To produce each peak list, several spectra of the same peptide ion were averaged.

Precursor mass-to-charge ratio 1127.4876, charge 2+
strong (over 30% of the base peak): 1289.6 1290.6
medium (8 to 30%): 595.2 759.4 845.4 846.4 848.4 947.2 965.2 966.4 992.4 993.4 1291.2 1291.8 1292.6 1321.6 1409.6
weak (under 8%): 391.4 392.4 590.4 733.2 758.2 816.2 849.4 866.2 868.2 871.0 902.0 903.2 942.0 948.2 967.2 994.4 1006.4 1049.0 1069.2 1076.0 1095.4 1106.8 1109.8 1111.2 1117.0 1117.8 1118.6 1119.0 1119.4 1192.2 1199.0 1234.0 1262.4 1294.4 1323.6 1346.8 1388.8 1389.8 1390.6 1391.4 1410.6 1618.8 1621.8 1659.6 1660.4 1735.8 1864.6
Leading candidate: M[Oxidation]EIMDDDVPSLFSYGFTDR - 65% / MEIM[Oxidation]DDDVPSLFSYGFTDR - 30%
Marked peaks under the best match: y5+ 595.2, b6-H2O+ 733.2, y6+ 758.2, y7+ 845.4, y7+ isotope 846.4, b7-H2O+ 848.4, b7-H2O+ isotope 849.4, b7+ 866.2, b8-H2O+ 947.2, b8-H2O+ isotope 948.2, b8+ 965.2, y8+ 992.4, y8+ isotope 993.4, parent-H2O++ 1118.6, b11+ 1262.4, y11+ 1289.6, y11+ isotope 1290.6, b12+ 1409.6, b12+ isotope 1410.6, y14+ 1618.8, b14+ 1659.6, b14+ isotope 1660.4

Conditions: Material from Danio rerio was analysed. Peptide fragmentation: CID. Low-resolution MS/MS; allow 0.5 m/z on fragment masses.